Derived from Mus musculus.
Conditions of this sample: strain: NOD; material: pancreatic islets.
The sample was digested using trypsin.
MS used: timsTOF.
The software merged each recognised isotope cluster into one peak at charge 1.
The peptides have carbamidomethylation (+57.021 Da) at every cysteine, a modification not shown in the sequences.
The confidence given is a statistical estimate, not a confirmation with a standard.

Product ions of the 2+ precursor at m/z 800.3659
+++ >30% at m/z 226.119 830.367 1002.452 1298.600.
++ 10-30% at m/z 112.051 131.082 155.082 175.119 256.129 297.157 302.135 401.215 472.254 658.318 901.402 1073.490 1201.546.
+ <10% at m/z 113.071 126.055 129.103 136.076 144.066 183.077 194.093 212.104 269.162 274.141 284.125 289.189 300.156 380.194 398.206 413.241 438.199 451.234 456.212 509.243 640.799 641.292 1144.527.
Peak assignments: [(175.119, "y1"), (401.215, "y3"), (472.254, "y4"), (658.318, "y6"), (830.367, "y8"), (901.402, "y9"), (1002.452, "y10"), (1073.490, "y11"), (1144.527, "y12"), (1201.546, "y13"), (1298.600, "y14"), (144.066, "b1"), (302.135, "b3"), (456.212, "b5"), (641.292, "y6-NH3"), (640.799, "y14-H2O^2+"), (183.077, "b2-H2O"), (284.125, "b3-H2O"), (438.199, "b5-H2O"), (274.141, "a3"), (155.082, "internal PG"), (226.119, "internal PGA"), (256.129, "internal GTP"), (297.157, "internal PGAA"), (398.206, "internal PGAAT")]
Peptide: (ac)-TGTPGAATAGDGEAPER (99%)
PTMs: acetylation on the N-terminus; Precursor error: +0.0 ppm; Explained intensity: 80%; From protein: Ras-related protein Rab-37 (Rab37, Q9JKM7); Taxon: Mus musculus; Neutral mass: 1598.717 Da; Order not shown by the fragments: G2-T3, G10-D11, G12-E13, P15-E16